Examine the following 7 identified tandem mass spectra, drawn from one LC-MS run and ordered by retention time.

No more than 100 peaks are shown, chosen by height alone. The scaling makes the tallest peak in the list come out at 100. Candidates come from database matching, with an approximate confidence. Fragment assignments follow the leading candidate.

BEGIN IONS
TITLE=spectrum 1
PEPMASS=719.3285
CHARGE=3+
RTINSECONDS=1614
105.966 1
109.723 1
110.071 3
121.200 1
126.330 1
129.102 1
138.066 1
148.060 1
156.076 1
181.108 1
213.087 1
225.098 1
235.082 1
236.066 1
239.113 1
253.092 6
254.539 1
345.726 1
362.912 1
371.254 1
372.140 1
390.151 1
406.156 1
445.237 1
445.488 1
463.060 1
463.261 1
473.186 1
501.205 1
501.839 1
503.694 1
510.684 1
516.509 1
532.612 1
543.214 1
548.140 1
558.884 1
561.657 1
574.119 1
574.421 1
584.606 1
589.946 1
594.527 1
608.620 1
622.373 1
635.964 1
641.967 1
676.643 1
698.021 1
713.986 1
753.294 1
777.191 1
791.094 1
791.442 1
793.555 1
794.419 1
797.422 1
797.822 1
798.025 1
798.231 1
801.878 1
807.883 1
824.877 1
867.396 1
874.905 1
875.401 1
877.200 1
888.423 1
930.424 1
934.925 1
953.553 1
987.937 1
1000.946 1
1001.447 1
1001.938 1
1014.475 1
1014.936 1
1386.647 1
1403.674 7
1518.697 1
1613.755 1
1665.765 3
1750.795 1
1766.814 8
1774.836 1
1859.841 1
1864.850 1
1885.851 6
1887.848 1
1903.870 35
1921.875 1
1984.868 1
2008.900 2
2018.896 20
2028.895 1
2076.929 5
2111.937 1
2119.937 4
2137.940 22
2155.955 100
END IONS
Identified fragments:
- y1, 148.06
- y4, 406.16
- y5, 543.21
- y12, 1403.67
- y13, 1518.70
- y14, 1665.77
- y15, 1766.81
- y16, 1903.87
- y17, 2018.90
- b2, 253.09
- b3, 390.15
- b6, 753.29
- b13, 1613.76
- b14, 1750.80
- b15, 1864.85
- b16, 1921.88
- b17, 2008.90
- y12-NH3, 1386.65
- y14-NH3²⁺, 824.88
- y15-H2O²⁺, 874.91
- y15-NH3²⁺, 875.40
- y16-H2O, 1885.85
- y17-H2O²⁺, 1000.95
- y17-NH3²⁺, 1001.45
- b2-H2O, 235.08
- b3-H2O, 372.14
- b4-H2O, 473.19
- b14-NH3²⁺, 867.40
- a2, 225.10
- parent, 2155.96
- internal HT, 239.11
- internal DHTF, 501.21
- imm(H), 110.07
Best hit: HDHTFDFSRTRNVHNGSE
How sure: 0.90
Chemical formula: C90H130N32O31 | Source protein: Leucine-rich repeats and immunoglobulin-like domains protein 2 (LRIG2, E1BIT3) | Residues whose order the peaks leave open: F7-V13

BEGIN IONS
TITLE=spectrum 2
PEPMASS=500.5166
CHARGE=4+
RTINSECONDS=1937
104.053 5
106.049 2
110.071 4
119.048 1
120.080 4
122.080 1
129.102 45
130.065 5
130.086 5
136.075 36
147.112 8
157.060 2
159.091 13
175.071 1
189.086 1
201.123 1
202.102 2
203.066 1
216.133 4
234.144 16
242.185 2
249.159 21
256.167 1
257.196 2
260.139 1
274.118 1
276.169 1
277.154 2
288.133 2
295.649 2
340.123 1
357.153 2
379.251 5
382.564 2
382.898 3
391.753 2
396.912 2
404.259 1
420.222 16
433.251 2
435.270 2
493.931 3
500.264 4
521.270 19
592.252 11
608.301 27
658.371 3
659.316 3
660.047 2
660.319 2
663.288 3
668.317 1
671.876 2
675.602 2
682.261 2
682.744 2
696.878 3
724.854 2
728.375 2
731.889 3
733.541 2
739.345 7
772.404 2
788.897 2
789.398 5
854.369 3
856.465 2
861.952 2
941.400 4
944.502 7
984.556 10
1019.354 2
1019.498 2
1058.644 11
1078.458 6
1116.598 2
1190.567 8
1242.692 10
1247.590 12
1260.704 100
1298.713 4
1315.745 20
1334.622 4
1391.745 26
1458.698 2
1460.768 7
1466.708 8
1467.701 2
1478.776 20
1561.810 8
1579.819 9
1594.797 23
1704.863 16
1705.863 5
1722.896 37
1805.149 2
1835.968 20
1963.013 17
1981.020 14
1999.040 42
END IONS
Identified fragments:
- y1, 147.11
- y2, 234.14
- y3, 420.22
- y4, 521.27
- y5, 608.30
- y6, 739.35
- y7, 854.37
- y8, 941.40
- y9, 1078.46
- y12, 1466.71
- y13, 1594.80
- y14, 1722.90
- y14²⁺, 861.95
- y15, 1835.97
- b2, 277.15
- b8, 1058.64
- b9³⁺, 382.56
- b10, 1260.70
- b11, 1391.75
- b12, 1478.78
- b13, 1579.82
- y1-H2O, 129.10
- y1-NH3, 130.09
- y2-H2O, 216.13
- y3-NH3²⁺, 202.10
- y5-H2O²⁺, 295.65
- y12-H2O²⁺, 724.85
- y13-H2O²⁺, 788.90
- b10-H2O, 1242.69
- b12-H2O, 1460.77
- b13-H2O, 1561.81
- a2, 249.16
- parent, 1999.04
- internal SD-CO, 175.07
- internal ST, 189.09
- internal SD, 203.07
- internal IK, 242.19
- internal KK, 257.20
- internal TW-CO, 260.14
- internal WS, 274.12
- internal KF, 276.17
- internal TW, 288.13
- internal HSD, 340.12
- imm(M), 104.05
- imm(H), 110.07
- imm(F), 120.08
- imm(Y), 136.08
- imm(W), 159.09
- b9³⁺ isotope, 382.90
- y12 isotope, 1467.70
Best hit: YIKKFKLHSDMSTWSK
How sure: 0.99
Chemical formula: C93H143N23O24S | Residues whose order the peaks leave open: F5-L7

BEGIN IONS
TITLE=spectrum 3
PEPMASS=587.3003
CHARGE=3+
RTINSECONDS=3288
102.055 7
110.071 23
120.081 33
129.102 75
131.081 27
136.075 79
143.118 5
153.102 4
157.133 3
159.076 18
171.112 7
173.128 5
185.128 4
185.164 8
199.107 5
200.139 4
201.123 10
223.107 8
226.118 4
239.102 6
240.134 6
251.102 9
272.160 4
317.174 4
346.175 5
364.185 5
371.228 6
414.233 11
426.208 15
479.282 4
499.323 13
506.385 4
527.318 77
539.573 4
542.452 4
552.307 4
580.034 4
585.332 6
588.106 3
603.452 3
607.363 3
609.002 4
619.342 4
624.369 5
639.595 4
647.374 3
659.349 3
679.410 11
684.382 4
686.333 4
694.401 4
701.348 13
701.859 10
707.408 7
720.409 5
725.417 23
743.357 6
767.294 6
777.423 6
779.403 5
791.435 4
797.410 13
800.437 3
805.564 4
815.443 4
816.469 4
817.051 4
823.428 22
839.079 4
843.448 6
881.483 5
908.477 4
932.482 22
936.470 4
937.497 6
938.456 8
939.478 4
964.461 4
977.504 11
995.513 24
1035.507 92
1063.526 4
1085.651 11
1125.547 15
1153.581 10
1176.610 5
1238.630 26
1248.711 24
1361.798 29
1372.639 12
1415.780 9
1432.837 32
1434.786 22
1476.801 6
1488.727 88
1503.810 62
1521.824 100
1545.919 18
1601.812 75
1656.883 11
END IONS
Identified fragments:
- y4, 426.21
- y8, 881.48
- y10, 1125.55
- y11, 1238.63
- y12²⁺, 701.35
- y13, 1488.73
- y14, 1601.81
- b2, 159.08
- b3, 272.16
- a2, 131.08
- internal LSY-H2O, 346.18
- internal LSY, 364.19
- imm(E), 102.06
- imm(H), 110.07
- imm(Y), 136.08
Best hit: SALSYLEDKDLVHGNV
How sure: 0.90
Chemical formula: C77H122N20O27 | Source protein: Tyrosine-protein kinase (JAK1, A0ABI0P1V8) | Residues whose order the peaks leave open: S1-A2, E7-D8, K9-V12, H13-V16

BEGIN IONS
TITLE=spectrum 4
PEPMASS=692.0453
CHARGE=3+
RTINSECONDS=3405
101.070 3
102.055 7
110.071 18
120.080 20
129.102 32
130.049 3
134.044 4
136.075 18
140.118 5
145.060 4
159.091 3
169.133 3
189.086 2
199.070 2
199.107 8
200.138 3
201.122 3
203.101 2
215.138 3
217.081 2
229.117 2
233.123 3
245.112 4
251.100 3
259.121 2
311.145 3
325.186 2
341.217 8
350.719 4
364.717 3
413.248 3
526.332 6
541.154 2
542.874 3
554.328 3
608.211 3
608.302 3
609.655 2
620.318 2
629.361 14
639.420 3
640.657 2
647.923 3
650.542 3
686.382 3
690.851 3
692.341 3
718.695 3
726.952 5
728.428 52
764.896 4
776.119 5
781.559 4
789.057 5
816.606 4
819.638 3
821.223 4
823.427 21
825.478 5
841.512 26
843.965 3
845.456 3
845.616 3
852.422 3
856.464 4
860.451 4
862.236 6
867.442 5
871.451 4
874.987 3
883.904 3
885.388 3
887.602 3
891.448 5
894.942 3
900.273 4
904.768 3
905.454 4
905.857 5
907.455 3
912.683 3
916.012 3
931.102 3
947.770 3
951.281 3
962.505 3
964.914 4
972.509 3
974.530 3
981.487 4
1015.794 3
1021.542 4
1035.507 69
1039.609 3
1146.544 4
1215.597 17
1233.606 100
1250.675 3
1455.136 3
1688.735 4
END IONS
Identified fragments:
- y7, 823.43
- y9, 1035.51
- y11, 1233.61
- b2, 203.10
- b6, 629.36
- b7, 728.43
- b7²⁺, 364.72
- b8, 841.51
- b10, 1039.61
- b16²⁺, 874.99
- y11-H2O, 1215.60
- y11-H2O²⁺, 608.30
- y16-NH3²⁺, 871.45
- internal PT, 199.11
- internal DI-CO, 201.12
- internal TI, 215.14
- internal DI, 229.12
- internal SY, 251.10
- internal QVI, 341.22
- internal KGQV, 413.25
- imm(Q), 101.07
- imm(Y), 136.08
Best hit: TTIKGQVIPTPDIRIDSYG
How sure: 0.90
Chemical formula: C92H152N24O30 | Source protein: Sortilin-related receptor (SORL1, A0AAA9TD06) | Residues whose order the peaks leave open: I3-Q6, P9-T10, P11-D12, I13-D16, S17-G19

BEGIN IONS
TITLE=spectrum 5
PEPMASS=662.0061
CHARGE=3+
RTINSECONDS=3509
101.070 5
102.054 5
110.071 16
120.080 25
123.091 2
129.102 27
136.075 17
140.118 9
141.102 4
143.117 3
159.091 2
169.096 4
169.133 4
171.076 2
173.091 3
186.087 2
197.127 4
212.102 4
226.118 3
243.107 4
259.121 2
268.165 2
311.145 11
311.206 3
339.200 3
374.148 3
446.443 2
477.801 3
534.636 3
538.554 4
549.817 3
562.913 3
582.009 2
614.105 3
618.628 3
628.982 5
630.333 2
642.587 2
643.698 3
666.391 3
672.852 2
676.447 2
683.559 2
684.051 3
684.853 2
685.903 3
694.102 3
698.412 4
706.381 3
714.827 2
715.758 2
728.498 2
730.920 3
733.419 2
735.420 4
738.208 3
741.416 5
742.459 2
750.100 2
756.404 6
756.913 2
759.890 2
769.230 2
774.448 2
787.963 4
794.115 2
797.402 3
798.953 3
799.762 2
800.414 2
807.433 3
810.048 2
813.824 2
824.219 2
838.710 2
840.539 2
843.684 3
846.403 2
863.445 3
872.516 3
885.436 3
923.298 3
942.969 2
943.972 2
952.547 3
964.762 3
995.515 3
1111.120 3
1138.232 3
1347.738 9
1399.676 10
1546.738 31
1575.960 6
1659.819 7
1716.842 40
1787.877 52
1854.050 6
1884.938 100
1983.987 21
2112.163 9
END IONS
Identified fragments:
- y2, 243.11
- y3, 374.15
- y13, 1399.68
- y14, 1546.74
- y15, 1659.82
- y16, 1716.84
- y17, 1787.88
- y18, 1884.94
- y18²⁺, 942.97
- y18³⁺, 628.98
- b2, 197.13
- b3, 268.17
- y17-H2O²⁺, 885.44
- a2, 169.13
- parent, 1983.99
- internal PA-CO, 141.10
- internal PA, 169.10
- internal AT, 173.09
- internal AN, 186.09
- internal PAG, 226.12
- internal PAGL, 339.20
- imm(H), 110.07
- imm(F), 120.08
Best hit: VPAGLFANARNLATVDMSH
How sure: 0.90
Chemical formula: C86H138N26O26S | Source protein: Transforming growth factor beta activator LRRC33 (NRROS, Q3ZBI5) | Residues whose order the peaks leave open: A7-D16, S18-H19

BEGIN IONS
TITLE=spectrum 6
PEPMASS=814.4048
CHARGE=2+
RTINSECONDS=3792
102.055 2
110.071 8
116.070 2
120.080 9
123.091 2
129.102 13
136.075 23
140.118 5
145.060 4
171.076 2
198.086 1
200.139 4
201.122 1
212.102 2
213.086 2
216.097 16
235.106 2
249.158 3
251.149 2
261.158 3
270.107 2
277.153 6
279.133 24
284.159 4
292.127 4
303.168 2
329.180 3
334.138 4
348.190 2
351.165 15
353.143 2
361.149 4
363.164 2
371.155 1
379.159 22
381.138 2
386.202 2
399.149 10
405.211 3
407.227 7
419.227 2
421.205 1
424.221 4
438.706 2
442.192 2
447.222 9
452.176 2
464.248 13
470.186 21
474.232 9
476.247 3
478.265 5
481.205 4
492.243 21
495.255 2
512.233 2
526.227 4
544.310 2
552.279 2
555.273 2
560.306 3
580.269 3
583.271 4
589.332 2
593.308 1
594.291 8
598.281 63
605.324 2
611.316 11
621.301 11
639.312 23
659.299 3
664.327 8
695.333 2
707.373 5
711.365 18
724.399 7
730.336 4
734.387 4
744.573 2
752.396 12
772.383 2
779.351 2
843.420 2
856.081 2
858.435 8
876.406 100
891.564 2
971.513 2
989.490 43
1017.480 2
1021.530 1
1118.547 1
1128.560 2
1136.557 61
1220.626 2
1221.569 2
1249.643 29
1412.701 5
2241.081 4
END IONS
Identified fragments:
- y2, 279.13
- y3, 407.23
- y4, 478.27
- y6, 664.33
- y7, 779.35
- y8, 876.41
- y8²⁺, 438.71
- y9, 989.49
- y10, 1136.56
- y11, 1249.64
- y12, 1412.70
- b2, 145.06
- b3, 216.10
- b4, 379.16
- b5, 492.24
- b6, 639.31
- b7, 752.40
- b12, 1221.57
- y10-H2O, 1118.55
- b3-H2O, 198.09
- b4-H2O, 361.15
- b5-H2O, 474.23
- b6-H2O, 621.30
- b7-H2O, 734.39
- a4, 351.17
- a5, 464.25
- a6, 611.32
- a7, 724.40
- internal AK, 200.14
- internal PD, 213.09
- internal AY, 235.11
- internal YL-CO, 249.16
- internal LF, 261.16
- internal PDG, 270.11
- internal YL, 277.15
- internal GAY, 292.13
- internal EAK, 329.18
- internal AYL, 348.19
- internal GEAK, 386.20
- internal PDGE, 399.15
- internal GAYL, 405.21
- internal YLF, 424.22
- internal PDGEA, 470.19
- internal AYLF, 495.26
- internal PDGEAK, 598.28
- imm(E), 102.06
- imm(F), 120.08
- imm(Y), 136.08
Best hit: SGAYLFLPDGEAKPY
How sure: 0.99
Chemical formula: C77H110N16O23 | Residues whose order the peaks leave open: S1-G2, G10-E11, P14-Y15

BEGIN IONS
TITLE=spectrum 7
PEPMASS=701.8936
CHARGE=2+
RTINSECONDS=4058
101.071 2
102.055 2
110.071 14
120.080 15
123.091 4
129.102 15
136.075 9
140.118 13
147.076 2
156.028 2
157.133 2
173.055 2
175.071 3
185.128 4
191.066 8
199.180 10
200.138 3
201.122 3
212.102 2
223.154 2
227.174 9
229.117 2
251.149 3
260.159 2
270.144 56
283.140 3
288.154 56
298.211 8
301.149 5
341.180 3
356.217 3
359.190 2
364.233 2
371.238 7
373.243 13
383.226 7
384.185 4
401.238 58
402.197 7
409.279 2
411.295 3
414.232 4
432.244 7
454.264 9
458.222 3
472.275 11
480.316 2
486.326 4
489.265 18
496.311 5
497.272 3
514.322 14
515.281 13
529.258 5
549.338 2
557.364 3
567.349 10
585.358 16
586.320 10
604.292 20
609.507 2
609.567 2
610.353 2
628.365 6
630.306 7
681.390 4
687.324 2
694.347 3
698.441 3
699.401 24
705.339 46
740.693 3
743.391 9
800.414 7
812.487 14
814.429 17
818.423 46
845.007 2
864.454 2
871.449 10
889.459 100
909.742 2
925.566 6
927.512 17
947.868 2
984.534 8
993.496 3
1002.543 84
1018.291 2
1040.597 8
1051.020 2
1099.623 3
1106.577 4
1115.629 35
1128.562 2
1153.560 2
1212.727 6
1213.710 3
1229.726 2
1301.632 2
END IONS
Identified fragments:
- y2, 191.07
- y4, 432.24
- y5, 489.27
- y6, 604.29
- y7, 705.34
- y8, 818.42
- y9, 889.46
- y10, 1002.54
- y11, 1115.63
- b2, 175.07
- b3, 288.15
- b4, 401.24
- b5, 514.32
- b6, 585.36
- b7, 698.44
- b11, 1099.62
- y2-H2O, 173.06
- y4-H2O, 414.23
- y7-H2O, 687.32
- y8-H2O, 800.41
- y9-H2O, 871.45
- y10-H2O, 984.53
- b3-H2O, 270.14
- b4-H2O, 383.23
- b5-H2O, 496.31
- b6-H2O, 567.35
- a2, 147.08
- a3, 260.16
- a4, 373.24
- a5, 486.33
- a6, 557.36
- internal II-CO, 199.18
- internal SI, 201.12
- internal II, 227.17
- internal LD, 229.12
- internal DGK, 301.15
- internal TDGK, 402.20
Best hit: SSIIIALTDGKLDG
How sure: 0.99
Chemical formula: C61H107N15O22 | Source protein: Anthrax toxin receptor (ANTXR2, A0AAA9RZM4) | Residues whose order the peaks leave open: D13-G14
Looks chimeric with: AIILEAVNLPVHD [z=2] - b2 185.13, b3 298.21, b4 411.30, y6 694.35, y8 864.45, y9 993.50, y10 1106.58

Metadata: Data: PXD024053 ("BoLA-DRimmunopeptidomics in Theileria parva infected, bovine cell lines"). Taxonomy: Bos taurus. Proteolytic digestion was not part of the sample preparation.